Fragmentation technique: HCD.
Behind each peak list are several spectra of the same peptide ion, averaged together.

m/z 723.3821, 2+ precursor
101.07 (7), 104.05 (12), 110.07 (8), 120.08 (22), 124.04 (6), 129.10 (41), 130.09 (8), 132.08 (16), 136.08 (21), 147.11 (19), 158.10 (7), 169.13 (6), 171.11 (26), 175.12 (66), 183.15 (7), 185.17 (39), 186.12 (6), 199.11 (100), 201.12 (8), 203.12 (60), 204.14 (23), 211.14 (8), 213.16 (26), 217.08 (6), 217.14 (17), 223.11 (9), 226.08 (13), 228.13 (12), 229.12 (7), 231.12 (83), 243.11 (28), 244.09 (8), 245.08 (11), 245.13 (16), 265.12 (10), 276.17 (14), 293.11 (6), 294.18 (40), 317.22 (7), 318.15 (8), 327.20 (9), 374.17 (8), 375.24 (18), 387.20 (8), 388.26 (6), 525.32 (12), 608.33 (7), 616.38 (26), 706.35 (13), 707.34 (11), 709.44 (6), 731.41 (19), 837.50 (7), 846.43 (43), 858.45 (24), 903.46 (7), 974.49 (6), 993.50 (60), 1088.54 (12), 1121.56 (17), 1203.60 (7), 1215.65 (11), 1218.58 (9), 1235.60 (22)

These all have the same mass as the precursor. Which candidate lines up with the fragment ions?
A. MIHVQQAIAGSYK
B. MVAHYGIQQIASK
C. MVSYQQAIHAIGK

C, that is, MVSYQQAIHAIGK. The b and y ion matches total 2 for A, 4 for B and 11 for C.

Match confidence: 99%
Annotation:
231.12 → b(2)
203.12 → a(2)
129.10 → y(1)-18
204.14 → y(2)
136.08 → immonium Y
147.11 → y(1)
104.05 → immonium M
525.32 → y(5)
1215.65 → y(11)
130.09 → y(1)-17
318.15 → b(3)
110.07 → immonium H
101.07 → immonium Q
837.50 → y(8)
608.33 → y(11)^2
317.22 → y(3)
388.26 → y(4)
709.44 → y(7)
186.12 → y(2)-18